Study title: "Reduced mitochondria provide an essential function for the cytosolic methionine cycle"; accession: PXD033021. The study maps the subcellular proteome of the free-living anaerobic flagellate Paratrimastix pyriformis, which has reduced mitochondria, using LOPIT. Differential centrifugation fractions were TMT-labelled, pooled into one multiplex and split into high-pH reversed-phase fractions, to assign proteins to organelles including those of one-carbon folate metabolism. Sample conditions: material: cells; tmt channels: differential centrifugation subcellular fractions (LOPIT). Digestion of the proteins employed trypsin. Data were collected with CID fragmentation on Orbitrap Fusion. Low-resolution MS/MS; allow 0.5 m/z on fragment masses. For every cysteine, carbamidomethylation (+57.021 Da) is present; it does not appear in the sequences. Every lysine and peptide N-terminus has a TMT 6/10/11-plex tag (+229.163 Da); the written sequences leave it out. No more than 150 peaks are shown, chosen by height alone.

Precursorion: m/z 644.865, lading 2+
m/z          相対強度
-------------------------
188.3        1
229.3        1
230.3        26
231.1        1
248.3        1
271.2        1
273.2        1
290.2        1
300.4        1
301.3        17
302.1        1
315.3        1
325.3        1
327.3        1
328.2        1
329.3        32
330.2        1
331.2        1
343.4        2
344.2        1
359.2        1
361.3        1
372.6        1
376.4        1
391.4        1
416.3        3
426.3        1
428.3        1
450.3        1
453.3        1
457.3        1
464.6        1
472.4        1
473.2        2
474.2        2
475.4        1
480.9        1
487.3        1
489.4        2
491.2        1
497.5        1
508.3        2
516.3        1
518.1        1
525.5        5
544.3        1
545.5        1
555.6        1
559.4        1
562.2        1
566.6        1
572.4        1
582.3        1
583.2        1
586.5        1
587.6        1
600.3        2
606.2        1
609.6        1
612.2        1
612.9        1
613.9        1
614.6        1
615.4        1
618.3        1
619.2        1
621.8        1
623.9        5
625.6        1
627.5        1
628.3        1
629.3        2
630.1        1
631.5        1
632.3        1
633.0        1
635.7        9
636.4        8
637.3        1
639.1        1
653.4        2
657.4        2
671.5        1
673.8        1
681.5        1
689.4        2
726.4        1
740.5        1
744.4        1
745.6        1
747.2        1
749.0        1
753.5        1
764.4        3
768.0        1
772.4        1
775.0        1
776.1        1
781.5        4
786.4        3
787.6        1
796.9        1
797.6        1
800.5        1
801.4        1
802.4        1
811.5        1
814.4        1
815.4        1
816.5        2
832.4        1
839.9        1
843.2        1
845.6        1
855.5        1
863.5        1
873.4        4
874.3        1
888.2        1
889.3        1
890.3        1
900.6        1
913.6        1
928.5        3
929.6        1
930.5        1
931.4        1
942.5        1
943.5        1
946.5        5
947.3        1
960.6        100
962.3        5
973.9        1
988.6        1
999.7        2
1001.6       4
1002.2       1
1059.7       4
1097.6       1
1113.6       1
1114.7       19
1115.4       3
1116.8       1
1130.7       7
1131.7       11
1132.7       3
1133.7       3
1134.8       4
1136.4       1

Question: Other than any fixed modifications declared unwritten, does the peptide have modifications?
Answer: Negative.

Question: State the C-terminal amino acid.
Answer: Arginine (R).

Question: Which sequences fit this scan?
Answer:
1. VPVQQFADR (99%)

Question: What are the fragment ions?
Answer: 960.6 [y(8)] | 329.3 [b(1)] | 525.5 [b(3)] | 781.5 [b(5)] | 928.5 [b(6)] | 1114.7 [b(8)] | 301.3 [a(1)] | 635.7 [p-18^2] | 929.6 [b(6) isotope]

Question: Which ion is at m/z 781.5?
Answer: m/z 781.5 is assigned as b(5), that is, the first 5 residues (VPVQQ), charge 1+.

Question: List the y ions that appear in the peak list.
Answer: y8.

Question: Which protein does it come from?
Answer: Ion-transporting P-type ATPase (PAPYR_2775, A0ABQ8UP26), residues 955 to 963.

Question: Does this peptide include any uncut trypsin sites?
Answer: No missed cleavages.